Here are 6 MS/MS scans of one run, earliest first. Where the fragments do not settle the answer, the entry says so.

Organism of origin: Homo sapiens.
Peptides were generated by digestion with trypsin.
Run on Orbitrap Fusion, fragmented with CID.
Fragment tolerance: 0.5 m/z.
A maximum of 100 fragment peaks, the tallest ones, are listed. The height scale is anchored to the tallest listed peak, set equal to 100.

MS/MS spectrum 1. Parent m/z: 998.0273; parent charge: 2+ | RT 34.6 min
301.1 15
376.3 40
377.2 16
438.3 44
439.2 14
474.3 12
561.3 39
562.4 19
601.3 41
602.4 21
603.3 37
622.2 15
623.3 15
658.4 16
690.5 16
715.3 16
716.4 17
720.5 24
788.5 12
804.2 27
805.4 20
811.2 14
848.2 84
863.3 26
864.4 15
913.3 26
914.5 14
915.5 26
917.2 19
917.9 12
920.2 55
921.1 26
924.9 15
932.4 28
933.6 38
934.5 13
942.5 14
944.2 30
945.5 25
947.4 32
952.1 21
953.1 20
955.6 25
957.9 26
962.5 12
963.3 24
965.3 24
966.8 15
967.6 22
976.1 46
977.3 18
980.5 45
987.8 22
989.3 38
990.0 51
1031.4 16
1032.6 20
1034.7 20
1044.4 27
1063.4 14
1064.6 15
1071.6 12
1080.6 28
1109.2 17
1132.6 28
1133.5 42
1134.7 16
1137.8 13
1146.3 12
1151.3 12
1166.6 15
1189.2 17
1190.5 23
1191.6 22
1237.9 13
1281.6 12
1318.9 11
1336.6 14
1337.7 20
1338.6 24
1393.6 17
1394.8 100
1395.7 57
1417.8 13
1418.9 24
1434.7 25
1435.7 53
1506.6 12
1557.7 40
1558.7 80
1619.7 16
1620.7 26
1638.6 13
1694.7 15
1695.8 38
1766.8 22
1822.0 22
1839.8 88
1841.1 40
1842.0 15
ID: [TMT6plex]-AHYGGFTVQNEAN[Deamidated]K[TMT6plex]
Est. probability: 30%
Other contenders: [TMT6plex]-AHYGGFTVQN[Deamidated]EANK[TMT6plex] 25%; [TMT6plex]-AHYGGFTVQ[Deamidated]NEANK[TMT6plex] 25%; none of these 20%
Matched peaks, taking the likeliest candidate:
| m/z | ion |
|---|---|
| 376.3 | y1 |
| 562.4 | y3 |
| 805.4 | y5 |
| 933.6 | y6 |
| 1032.6 | y7 |
| 1133.5 | y8 |
| 1337.7 | y10 |
| 1394.8 | y11 |
| 1557.7 | y12 |
| 1694.7 | y13 |
| 848.2 | y13^2+ |
| 301.1 | b1 |
| 438.3 | b2 |
| 601.3 | b3 |
| 658.4 | b4 |
| 715.3 | b5 |
| 1190.5 | b9 |
| 1619.7 | b13 |
| 474.3 | y2-NH3 |
| 915.5 | y6-H2O |
| 945.5 | b7-H2O |
| 989.3 | p-H2O^2+ |
| 990.0 | p-NH3^2+ |
| 439.2 | b2 13C |
| 602.4 | b3 13C |
| 934.5 | y6 13C |
| 1134.7 | y8 13C |
| 1191.6 | b9 13C |
| 1395.7 | y11 13C |

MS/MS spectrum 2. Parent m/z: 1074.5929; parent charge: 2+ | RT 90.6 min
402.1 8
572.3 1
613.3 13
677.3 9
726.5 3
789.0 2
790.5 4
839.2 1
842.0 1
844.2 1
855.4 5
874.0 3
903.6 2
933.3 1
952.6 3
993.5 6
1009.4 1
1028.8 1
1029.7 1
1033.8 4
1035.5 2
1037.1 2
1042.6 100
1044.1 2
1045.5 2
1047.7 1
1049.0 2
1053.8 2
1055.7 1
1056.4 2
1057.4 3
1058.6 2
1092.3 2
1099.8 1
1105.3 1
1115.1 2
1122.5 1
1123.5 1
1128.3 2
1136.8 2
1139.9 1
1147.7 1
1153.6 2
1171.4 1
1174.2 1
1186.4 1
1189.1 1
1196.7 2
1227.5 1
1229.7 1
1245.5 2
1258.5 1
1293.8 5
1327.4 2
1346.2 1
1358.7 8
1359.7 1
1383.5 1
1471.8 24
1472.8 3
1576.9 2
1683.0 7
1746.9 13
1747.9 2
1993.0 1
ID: [TMT6plex]-GDP[Oxidation]GP[Oxidation]P[Oxidation]GPPPVILP[Oxidation]GMK[TMT6plex]
Est. probability: 60%
Other contenders: [TMT6plex]-GDP[Oxidation]GP[Oxidation]P[Oxidation]GPPPVILPGM[Oxidation]K[TMT6plex] 10%; none of these 30%
Matched peaks, taking the likeliest candidate:
| m/z | ion |
|---|---|
| 677.3 | y4 |
| 790.5 | y5 |
| 903.6 | y6 |
| 1293.8 | y10 |
| 789.0 | y13^2+ |
| 1746.9 | y15 |
| 874.0 | y15^2+ |
| 402.1 | b2 |
| 855.4 | b7 |
| 952.6 | b8 |
| 1245.5 | b11 |
| 1358.7 | b12 |
| 1471.8 | b13 |
| 1359.7 | b12 13C |
| 1472.8 | b13 13C |
| 1747.9 | y15 13C |

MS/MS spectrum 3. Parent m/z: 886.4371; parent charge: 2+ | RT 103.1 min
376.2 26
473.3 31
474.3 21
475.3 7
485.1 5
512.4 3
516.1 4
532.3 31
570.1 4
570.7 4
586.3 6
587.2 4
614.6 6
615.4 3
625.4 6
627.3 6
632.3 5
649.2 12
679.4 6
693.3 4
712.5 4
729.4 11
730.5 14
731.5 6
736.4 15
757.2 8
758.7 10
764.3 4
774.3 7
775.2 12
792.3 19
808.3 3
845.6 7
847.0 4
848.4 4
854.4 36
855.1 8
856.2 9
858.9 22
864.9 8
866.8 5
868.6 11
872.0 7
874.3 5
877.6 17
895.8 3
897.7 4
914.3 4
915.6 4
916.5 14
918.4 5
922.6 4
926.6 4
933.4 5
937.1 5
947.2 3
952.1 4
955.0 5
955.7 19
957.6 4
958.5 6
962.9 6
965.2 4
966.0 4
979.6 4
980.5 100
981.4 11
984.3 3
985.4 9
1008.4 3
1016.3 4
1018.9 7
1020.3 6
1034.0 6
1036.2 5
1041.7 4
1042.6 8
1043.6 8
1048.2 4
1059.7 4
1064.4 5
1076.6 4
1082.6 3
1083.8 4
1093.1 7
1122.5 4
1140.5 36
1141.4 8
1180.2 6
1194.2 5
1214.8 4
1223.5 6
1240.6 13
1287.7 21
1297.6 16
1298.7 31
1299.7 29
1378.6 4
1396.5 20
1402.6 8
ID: VGVNDFC[Carbamidomethyl]PM[Oxidation]GFGVK[TMT6plex]
Est. probability: 75%
Other contenders: VGVNDFC[Carbamidomethyl]P[Oxidation]MGFGVK[TMT6plex] 25%
Matched peaks, taking the likeliest candidate:
| m/z | ion |
|---|---|
| 376.2 | y1 |
| 475.3 | y2 |
| 532.3 | y3 |
| 679.4 | y4 |
| 736.4 | y5 |
| 980.5 | y7 |
| 1140.5 | y8 |
| 1287.7 | y9 |
| 1402.6 | y10 |
| 758.7 | y11^2+ |
| 485.1 | b5 |
| 632.3 | b6 |
| 792.3 | b7 |
| 1240.6 | b11 |
| 1297.6 | b12 |
| 1396.5 | b13 |
| 1122.5 | y8-H2O |
| 774.3 | b7-H2O |
| 775.2 | b7-NH3 |
| 1223.5 | b11-NH3 |
| 1378.6 | b13-H2O |
| 764.3 | a7 |
| 1008.4 | a9 |
| 877.6 | p-H2O^2+ |
| 981.4 | y7 13C |
| 1141.4 | y8 13C |

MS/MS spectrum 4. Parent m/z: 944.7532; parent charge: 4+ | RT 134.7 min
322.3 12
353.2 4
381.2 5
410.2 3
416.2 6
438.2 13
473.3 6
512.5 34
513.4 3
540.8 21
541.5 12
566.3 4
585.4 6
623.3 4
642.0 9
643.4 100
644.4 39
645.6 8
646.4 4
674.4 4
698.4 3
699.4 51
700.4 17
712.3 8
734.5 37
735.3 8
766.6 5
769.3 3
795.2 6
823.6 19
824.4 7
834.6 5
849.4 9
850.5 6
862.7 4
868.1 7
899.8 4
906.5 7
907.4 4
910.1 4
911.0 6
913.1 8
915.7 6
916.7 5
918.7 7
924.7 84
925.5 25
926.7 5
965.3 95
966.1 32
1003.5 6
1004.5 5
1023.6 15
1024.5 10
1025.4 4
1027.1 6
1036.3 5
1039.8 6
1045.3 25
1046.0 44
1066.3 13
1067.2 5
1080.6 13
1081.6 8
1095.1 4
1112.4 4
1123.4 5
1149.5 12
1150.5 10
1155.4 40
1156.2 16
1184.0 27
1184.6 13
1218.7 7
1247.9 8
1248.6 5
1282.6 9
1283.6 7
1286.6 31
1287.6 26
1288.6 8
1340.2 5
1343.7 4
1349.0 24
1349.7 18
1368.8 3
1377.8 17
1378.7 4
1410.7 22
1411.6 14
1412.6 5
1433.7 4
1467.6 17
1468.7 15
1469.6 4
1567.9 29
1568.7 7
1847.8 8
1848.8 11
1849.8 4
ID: [TMT6plex]-GEP[Oxidation]GIP[Oxidation]GDQGLQGP[Oxidation]PGIP[Oxidation]GIGGPSGPIGPP[Oxidation]GIP[Oxidation]GPK[TMT6plex]
Est. probability: 20%
Other contenders: [TMT6plex]-GEP[Oxidation]GIP[Oxidation]GDQGLQGPP[Oxidation]GIP[Oxidation]GIGGPSGPIGP[Oxidation]PGIP[Oxidation]GPK[TMT6plex] 15%; none of these 65%
Matched peaks, taking the likeliest candidate:
| m/z | ion |
|---|---|
| 473.3 | y2 |
| 643.4 | y4 |
| 322.3 | y4^2+ |
| 1023.6 | y8 |
| 1080.6 | y9 |
| 540.8 | y9^2+ |
| 674.4 | y12^2+ |
| 766.6 | y14^2+ |
| 823.6 | y16^2+ |
| 965.3 | y19^2+ |
| 1155.4 | y23^2+ |
| 1184.0 | y24^2+ |
| 1247.9 | y25^2+ |
| 416.2 | b2 |
| 699.4 | b5 |
| 1112.4 | b9 |
| 1282.6 | b11 |
| 642.0 | b11^2+ |
| 1410.7 | b12 |
| 1467.6 | b13 |
| 734.5 | b13^2+ |
| 1847.8 | b17 |
| 924.7 | b17^2+ |
| 1066.3 | b20^2+ |
| 1349.0 | b27^2+ |
| 512.5 | y8^2+ or y3-H2O |
| 644.4 | y4 13C |
| 700.4 | b5 13C |
| 1024.5 | y8 13C |
| 1081.6 | y9 13C |
| 1283.6 | b11 13C |
| 1411.6 | b12 13C |
| 1468.7 | b13 13C |
| 1848.8 | b17 13C |

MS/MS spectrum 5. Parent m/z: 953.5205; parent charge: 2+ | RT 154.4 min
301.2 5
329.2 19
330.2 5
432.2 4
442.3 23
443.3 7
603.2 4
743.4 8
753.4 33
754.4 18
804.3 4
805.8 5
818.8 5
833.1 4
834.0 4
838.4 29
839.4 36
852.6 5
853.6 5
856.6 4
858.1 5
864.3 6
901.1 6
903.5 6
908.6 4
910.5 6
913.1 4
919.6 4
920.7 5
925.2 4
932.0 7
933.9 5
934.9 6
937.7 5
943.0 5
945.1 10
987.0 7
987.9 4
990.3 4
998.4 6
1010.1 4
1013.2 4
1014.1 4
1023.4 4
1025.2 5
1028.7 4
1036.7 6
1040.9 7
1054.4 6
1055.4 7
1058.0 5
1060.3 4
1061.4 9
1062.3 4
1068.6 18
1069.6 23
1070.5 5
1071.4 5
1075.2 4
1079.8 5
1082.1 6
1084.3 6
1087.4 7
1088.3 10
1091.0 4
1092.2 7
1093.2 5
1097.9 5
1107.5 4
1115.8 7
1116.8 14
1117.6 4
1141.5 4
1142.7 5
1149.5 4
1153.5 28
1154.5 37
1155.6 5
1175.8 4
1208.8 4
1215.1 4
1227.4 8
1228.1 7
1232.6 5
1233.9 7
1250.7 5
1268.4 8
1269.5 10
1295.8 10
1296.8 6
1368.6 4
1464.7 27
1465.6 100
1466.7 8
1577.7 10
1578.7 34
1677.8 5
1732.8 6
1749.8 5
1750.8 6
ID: [TMT6plex]-VLPVN[Deamidated]VTDYC[Carbamidomethyl]QLVR
Est. probability: 55%
Other contenders: none of these 45%
Matched peaks:
| m/z | ion |
|---|---|
| 838.4 | y6 |
| 1054.4 | y8 |
| 1153.5 | y9 |
| 1464.7 | y12 |
| 1577.7 | y13 |
| 329.2 | b1 |
| 442.3 | b2 |
| 753.4 | b5 |
| 852.6 | b6 |
| 1068.6 | b8 |
| 301.2 | a1 |
| 443.3 | b2 13C |
| 754.4 | b5 13C |

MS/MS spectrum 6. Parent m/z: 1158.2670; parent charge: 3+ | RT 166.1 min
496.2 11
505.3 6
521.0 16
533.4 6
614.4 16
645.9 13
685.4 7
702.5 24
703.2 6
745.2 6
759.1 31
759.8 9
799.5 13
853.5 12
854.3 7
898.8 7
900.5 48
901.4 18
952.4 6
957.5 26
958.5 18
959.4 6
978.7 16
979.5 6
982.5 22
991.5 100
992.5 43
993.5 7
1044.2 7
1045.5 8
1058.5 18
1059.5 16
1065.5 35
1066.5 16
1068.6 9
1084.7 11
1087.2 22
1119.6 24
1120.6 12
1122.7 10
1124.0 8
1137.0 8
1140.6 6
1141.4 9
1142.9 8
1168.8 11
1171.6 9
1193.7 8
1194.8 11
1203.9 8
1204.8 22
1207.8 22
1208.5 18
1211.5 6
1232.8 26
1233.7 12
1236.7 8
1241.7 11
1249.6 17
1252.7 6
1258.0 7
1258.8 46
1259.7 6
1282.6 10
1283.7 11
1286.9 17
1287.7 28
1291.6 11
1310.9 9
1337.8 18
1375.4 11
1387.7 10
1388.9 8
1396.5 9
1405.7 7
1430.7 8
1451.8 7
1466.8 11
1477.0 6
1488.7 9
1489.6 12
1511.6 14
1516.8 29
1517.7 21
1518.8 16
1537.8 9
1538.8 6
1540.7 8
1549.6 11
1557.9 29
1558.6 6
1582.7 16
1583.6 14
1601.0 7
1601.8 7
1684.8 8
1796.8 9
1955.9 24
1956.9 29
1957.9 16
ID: [TMT6plex]-MQHLNPDPQLIPEQITTDITPEC[Carbamidomethyl]LVSPR picked at isotope +1
Est. probability: 85%
Other contenders: none of these 15%
Matched peaks:
| m/z | ion |
|---|---|
| 957.5 | y8 |
| 1058.5 | y9 |
| 1171.6 | y10 |
| 1387.7 | y12 |
| 1488.7 | y13 |
| 1955.9 | y17 |
| 978.7 | y17^2+ |
| 853.5 | b5 |
| 1065.5 | b7 |
| 533.4 | b7^2+ |
| 645.9 | b9^2+ |
| 702.5 | b10^2+ |
| 1516.8 | b11 |
| 759.1 | b11^2+ |
| 1207.8 | b19^2+ |
| 1258.0 | b20^2+ |
| 1601.0 | b26^2+ |
| 1252.7 | y22-H2O^2+ |
| 1084.7 | b17-H2O^2+ |
| 854.3 | b5 13C |
| 958.5 | y8 13C |
| 1066.5 | b7 13C |
| 1388.9 | y12 13C |
| 1517.7 | b11 13C |
| 1956.9 | y17 13C |